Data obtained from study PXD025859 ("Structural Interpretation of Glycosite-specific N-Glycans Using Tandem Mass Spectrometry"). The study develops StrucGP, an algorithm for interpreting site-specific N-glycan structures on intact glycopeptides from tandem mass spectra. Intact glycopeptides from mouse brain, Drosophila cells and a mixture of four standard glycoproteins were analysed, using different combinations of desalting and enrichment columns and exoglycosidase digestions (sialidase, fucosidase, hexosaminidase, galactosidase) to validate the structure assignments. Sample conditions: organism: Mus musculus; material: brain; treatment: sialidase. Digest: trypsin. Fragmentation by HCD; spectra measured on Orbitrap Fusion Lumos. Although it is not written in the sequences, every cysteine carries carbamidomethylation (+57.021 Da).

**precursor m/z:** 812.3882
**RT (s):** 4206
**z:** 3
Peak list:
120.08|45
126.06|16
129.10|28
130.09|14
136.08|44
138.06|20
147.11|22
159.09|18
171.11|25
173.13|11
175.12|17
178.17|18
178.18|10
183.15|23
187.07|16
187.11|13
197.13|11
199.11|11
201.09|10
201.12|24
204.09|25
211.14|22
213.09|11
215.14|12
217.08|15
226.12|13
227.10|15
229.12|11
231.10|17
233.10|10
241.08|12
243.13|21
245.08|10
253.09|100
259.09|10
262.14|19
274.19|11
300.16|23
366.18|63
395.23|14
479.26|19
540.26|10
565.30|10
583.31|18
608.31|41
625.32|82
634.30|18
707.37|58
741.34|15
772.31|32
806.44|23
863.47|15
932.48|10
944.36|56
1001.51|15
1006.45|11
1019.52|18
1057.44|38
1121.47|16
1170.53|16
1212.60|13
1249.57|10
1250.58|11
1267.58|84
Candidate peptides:
- DHIIEVVGSSMPLIGDHQ(deam)DEDK, 0.95
Modifications: deamidation on Q18
Explained intensity: 58%
Measured neutral mass: 2434.143 Da
Order taken from the database: D1-H2, S9-M11, G15-D16, H17-E20
What each peak is:
| m/z | ion |
|---|---|
| 253.09 | b(2) |
| 1267.58 | y(11) |
| 366.18 | b(3) |
| 707.37 | b(6) |
| 944.36 | y(8) |
| 608.31 | b(5) |
| 1057.44 | y(9) |
| 772.31 | y(6) |
| 129.10 | y(1)-H2O |
| 171.11 | internal IG |
| 201.12 | internal EV-CO |
| 806.44 | b(7) |
| 183.15 | internal PL-CO |
| 211.14 | internal PL |
| 147.11 | y(1) |
| 243.13 | internal IE |
| 479.26 | b(4) |
| 262.14 | y(2) |
| 634.30 | y(11)²⁺ |
| 1019.52 | b(10)-H2O |
| 1170.53 | y(10) |
| 863.47 | b(8) |
| 217.08 | internal Q(deam)D-CO |
| 130.09 | y(1)-NH3 |
| 215.14 | internal IE-CO |
| 1250.58 | y(11)-H2O 13C |
| 229.12 | internal EV |
| 1249.57 | y(11)-H2O |
| 932.48 | b(9)-H2O |
| 245.08 | internal Q(deam)D |